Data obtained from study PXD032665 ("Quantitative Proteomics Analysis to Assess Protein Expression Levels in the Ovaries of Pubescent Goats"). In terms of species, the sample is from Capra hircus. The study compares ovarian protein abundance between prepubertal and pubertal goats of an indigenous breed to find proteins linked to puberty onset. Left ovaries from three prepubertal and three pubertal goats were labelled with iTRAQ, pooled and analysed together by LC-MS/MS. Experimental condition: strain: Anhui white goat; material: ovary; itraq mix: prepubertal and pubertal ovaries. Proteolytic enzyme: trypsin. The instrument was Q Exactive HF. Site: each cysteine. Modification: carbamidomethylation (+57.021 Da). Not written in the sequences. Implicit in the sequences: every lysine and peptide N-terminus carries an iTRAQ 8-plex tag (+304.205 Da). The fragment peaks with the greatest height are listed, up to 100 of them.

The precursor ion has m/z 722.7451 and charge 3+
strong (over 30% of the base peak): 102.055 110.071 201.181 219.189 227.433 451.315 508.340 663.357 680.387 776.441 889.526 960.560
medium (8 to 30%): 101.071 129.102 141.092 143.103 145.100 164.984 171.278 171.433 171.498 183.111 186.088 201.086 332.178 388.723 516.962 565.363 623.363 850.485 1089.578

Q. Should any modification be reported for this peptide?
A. No modifications to list.

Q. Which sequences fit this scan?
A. TQELLAEVQGLGDGK
Conf.: 99%

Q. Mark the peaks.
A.
m/z 101.071: Imm-Q
m/z 102.055: Imm-E
m/z 186.088: internal QG
m/z 201.086: internal AE
m/z 332.178: y4-NH3^2
m/z 388.723: y5-NH3^2
m/z 451.315: y1
m/z 508.340: y2
m/z 623.363: y3
m/z 663.357: b3
m/z 680.387: y4
m/z 776.441: b4
m/z 850.485: y6
m/z 889.526: b5
m/z 960.560: b6

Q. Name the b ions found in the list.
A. b3, b4, b5 and b6.

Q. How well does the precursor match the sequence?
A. Error -0.9 ppm vs. calculated m/z 722.7457.

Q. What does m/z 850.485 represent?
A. At m/z 850.485: y6, corresponding to the last 6 residues (GLGDGK), charge 1+.